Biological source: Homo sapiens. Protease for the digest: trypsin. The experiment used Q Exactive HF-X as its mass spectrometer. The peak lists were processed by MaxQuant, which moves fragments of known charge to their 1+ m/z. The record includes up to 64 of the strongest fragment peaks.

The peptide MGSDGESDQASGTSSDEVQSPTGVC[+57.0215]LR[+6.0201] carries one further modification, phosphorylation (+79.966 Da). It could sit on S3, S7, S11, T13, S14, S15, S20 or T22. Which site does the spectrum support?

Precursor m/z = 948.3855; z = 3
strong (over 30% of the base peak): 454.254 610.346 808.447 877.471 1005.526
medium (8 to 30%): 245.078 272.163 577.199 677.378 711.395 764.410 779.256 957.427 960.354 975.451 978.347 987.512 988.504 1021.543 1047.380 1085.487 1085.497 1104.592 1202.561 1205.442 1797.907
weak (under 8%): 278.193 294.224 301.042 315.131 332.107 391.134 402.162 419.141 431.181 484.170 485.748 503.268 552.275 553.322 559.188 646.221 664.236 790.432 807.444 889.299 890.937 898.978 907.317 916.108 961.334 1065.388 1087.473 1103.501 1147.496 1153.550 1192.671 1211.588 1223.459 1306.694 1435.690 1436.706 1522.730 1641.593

ion(s): y6+ at 711.395 and y7+ at 808.447 | fits: S20 | does not fit: T22. When tested against y8+ at 975.451, y9+ at 1103.501 and y10+ at 1202.561, the placement at S20 holds and the placement at S15 does not. The signal assigned to y8+ at 975.451, y9+ at 1103.501 and y10+ at 1202.561 is compatible with S20 and not with S14. The answer is S20, corresponding to MGSDGESDQASGTSSDEVQS[+79.9663]PTGVC[+57.0215]LR[+6.0201].

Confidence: 99%
Identified fragments: DE internal = 245.078; y2+ = 294.224; DQA internal = 315.131; b4+ = 391.134; SDQA internal = 402.162; SSDE internal = 419.141; SDEV internal = 431.181; y3+ = 454.254; y9-H3PO4++ = 503.268; y4+ = 553.322; b6-H2O+ = 559.188; b6+ = 577.199; y5+ = 610.346; b7-H2O+ = 646.221; b7+ = 664.236; y6+ = 711.395; b8+ = 779.256; y7-H2O+ = 790.432; y7+ = 808.447; y8-H3PO4+ = 877.471; b9-H2O+ = 889.299; b9+ = 907.317; y8-H2O+ = 957.427; b10-H2O+ = 960.354; b10-NH3+ = 961.334; y8+ = 975.451; b10+ = 978.347; y9-H3PO4+ = 1005.526; b11-H2O+ = 1047.380; b11+ = 1065.388; y9-H2O+ = 1085.487; y9+ = 1103.501; y10-H3PO4+ = 1104.592; y10+ = 1202.561; b13-H2O+ = 1205.442; b13+ = 1223.459; y13-H3PO4+ = 1435.690; y13-H3PO4+ isotope = 1436.706; y14-H3PO4+ = 1522.730; b17+ = 1641.593